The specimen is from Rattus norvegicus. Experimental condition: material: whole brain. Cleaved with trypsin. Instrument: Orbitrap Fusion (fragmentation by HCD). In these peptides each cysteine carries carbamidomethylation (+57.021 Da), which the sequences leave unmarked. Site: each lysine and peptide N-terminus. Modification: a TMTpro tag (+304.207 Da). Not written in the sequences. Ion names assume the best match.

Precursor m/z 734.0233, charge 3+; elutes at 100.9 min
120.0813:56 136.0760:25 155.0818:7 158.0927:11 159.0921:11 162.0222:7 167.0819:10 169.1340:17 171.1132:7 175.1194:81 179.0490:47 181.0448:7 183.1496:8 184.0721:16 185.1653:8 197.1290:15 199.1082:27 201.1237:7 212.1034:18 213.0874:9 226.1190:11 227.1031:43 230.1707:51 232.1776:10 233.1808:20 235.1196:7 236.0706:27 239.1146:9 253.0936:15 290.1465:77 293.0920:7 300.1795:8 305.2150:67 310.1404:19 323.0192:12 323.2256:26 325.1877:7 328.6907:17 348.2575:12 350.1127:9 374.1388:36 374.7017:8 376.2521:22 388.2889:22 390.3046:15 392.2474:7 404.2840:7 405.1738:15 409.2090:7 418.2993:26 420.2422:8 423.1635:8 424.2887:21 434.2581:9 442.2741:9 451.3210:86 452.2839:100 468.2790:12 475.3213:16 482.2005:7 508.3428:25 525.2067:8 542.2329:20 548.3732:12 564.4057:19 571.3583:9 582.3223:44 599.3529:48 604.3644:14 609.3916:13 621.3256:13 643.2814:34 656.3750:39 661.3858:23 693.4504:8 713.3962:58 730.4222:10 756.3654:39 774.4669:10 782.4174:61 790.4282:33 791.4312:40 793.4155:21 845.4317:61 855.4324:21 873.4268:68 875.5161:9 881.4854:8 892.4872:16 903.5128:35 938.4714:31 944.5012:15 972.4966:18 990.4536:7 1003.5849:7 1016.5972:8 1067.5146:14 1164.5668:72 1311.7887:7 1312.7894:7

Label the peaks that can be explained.
m/z 175.1194: y1
m/z 290.1465: y2
m/z 405.1738: y3
m/z 542.2329: y4
m/z 643.2814: y5
m/z 756.3654: y6
m/z 855.4324: y7
m/z 452.2839: b1
m/z 599.3529: b2
m/z 656.3750: b3
m/z 713.3962: b4
m/z 873.4268: b5
m/z 972.4966: b6
m/z 158.0927: y1-NH3
m/z 525.2067: y4-NH3
m/z 938.4714: y8-CH4SO
m/z 1067.5146: y9-CH4SO
m/z 1164.5668: y10-CH4SO
m/z 424.2887: a1
m/z 571.3583: a2
m/z 845.4317: a5
m/z 944.5012: a6
m/z 374.1388: internal PEM[Oxidation]
m/z 120.0813: imm(F)
m/z 305.2150: tag ion

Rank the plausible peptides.
FFGGCVPEM[Oxidation]VLTHDDR
Confidence in the match: very strong
Alternatives: none close